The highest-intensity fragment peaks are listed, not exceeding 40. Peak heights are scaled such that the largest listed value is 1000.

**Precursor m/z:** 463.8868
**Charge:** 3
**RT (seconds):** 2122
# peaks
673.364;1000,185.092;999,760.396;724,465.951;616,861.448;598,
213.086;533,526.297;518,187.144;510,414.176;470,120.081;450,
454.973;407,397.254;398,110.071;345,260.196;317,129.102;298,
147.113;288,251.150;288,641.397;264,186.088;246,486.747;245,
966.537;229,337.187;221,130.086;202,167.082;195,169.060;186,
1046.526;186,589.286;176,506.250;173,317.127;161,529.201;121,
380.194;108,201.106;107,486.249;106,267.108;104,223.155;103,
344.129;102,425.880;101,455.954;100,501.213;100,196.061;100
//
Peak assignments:
| m/z | ion |
|---|---|
| 147.113 | y(1) |
| 260.196 | y(2) |
| 397.254 | y(3) |
| 526.297 | y(4) |
| 673.364 | y(5) |
| 337.187 | y(5)++ |
| 760.396 | y(6) |
| 861.448 | y(7) |
| 1046.526 | y(9) |
| 589.286 | y(10)++ |
| 213.086 | b(2) |
| 344.129 | b(3) |
| 529.201 | b(5) |
| 129.102 | y(1)-H2O |
| 130.086 | y(1)-NH3 |
| 486.249 | y(8)-H2O++ |
| 486.747 | y(8)-NH3++ |
| 185.092 | a(2) |
| 501.213 | a(5) |
| 186.088 | int GQ |
| 223.155 | int HL-CO |
| 251.150 | int HL |
| 267.108 | int EH |
| 317.127 | int MGQ |
| 380.194 | int EHL |
| 414.176 | int FEH |
| 110.071 | imm. H |
| 120.081 | imm. F |
Ranking:
1) DPMGQTSFEHLK (0.99)
Elemental formula: C60H92N16O20S
Calculated mass: 1388.6395 Da
Precursor mass error: -0.6 ppm
Explained intensity: 76%
Backbone bonds with an ion: 9 of 11
Protein's organism: Homo sapiens
Measured neutral mass: 1388.639 Da
Residues whose order the peaks leave open: D1-P2, G4-Q5

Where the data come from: The sample was sourced from Homo sapiens. How were the ions fragmented? By HCD.